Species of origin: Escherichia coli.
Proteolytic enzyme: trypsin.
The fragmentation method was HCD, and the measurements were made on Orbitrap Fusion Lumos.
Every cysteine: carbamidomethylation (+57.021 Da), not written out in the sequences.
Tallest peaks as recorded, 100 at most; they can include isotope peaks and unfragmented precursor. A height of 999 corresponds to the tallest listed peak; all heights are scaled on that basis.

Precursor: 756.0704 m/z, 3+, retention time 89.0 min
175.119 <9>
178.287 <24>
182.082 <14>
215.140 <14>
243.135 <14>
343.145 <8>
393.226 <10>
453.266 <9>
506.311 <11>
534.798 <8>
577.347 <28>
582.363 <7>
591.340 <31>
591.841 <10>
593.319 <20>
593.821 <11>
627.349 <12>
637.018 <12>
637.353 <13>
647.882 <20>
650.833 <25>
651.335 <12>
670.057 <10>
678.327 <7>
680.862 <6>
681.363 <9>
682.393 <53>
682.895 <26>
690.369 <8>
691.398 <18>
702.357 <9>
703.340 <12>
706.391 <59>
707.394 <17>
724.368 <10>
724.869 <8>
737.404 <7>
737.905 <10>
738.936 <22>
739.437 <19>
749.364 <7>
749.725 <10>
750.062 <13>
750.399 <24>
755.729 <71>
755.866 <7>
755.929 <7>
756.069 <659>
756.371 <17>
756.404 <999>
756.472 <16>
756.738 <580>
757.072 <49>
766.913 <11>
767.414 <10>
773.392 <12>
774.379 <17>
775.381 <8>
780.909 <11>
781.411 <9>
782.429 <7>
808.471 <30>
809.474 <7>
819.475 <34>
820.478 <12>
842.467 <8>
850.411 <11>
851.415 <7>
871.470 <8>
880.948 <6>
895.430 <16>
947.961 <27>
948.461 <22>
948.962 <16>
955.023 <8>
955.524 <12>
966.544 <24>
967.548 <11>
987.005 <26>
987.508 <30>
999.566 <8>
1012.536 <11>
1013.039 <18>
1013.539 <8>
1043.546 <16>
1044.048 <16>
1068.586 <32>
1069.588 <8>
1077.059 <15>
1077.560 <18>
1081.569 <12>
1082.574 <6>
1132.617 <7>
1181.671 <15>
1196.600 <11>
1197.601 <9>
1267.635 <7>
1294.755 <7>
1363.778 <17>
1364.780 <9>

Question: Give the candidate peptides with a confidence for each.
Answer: IEDLRPFKADDFIEALFAR - secure, 99%

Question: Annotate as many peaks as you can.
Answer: prec+++ 13C at 756.40, prec+++ at 756.07, prec+++ 13C2 at 756.74, y6 at 706.39, prec+++ 13C3 at 757.07, y7 at 819.48, y5 at 577.35, b11++ at 650.83, y8 at 966.54, prec-NH3+++ at 750.40, b10++ at 593.32, y18++ 13C at 1077.56, y17++ 13C at 1013.04, y6 13C at 707.39, y18++ at 1077.06, b2 at 243.14, a2 at 215.14, y16+++ 13C at 637.35, y9 at 1081.57, y7 13C at 820.48, b11++ 13C at 651.34, y16+++ at 637.02, y16++ 13C at 955.52, b5 at 627.35, y10 at 1196.60, y4 at 506.31, y17++ at 1012.54, y8 13C at 967.55, b13++ at 780.91, b10++ 13C at 593.82, b12++ at 724.37, y3 at 393.23, y1 at 175.12, b13++ 13C at 781.41, y10 13C at 1197.60, b12++ 13C at 724.87, y16++ at 955.02, b7 at 871.47, y17++ 13C2 at 1013.54, b8 at 999.57, y11 at 1267.64, y9 13C at 1082.57, b15++ at 880.95